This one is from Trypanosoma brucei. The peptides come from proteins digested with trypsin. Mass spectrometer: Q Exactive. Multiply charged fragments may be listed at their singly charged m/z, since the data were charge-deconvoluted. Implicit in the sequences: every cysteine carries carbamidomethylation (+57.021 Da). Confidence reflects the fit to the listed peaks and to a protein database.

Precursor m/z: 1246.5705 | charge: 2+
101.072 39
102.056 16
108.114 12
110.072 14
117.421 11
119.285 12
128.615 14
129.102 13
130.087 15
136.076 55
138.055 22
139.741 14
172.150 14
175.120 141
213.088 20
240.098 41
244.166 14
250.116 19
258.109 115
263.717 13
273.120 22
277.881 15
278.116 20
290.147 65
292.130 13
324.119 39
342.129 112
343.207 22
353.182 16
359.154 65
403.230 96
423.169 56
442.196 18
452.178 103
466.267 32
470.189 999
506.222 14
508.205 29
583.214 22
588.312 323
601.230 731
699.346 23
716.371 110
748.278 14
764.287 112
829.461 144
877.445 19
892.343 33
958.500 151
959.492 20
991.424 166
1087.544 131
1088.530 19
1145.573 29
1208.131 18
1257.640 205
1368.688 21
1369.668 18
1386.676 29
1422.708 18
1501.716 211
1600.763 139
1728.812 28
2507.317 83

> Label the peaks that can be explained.
y(1) +R 175.120, y(2) +D 290.147, y(3) +L 403.230, y(5) +GQ 588.312, y(6) +Q 716.371, y(7) +L 829.461, y(8) +E 958.500, y(9) +E 1087.544, y(11) +GL 1257.640, y(12) +E 1386.676, y(13) +D 1501.716, y(14) +V 1600.763, y(15) +Q 1728.812, b(2) +[Gln->pyro-Glu]-QT 213.088, b(3) +E 342.129, b(4) +Q 470.189, b(5) +M 601.230, b(6) +Y 764.287, b(7) +Q 892.343, b(8) +V 991.424, y(2)-NH3 273.120, y(6)-NH3 699.346, y(12)-H2O 1368.688, y(12)-NH3 1369.668, b(3)-H2O 324.119, b(4)-H2O 452.178, b(5)-H2O 583.214, a(4) 442.196, int. EQ-H2O 240.098, int. EQ 258.109, int. YQ 292.130, int. TEQ 359.154, int. QMY 423.169, int. YQVD 506.222, immonium Q 101.072, immonium E 102.056, immonium Y 136.076

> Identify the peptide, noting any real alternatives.
[Gln->pyro-Glu]-QTEQMYQVDEGLEELQGQLDR
Posterior probability: 0.99
Alternative assignments: none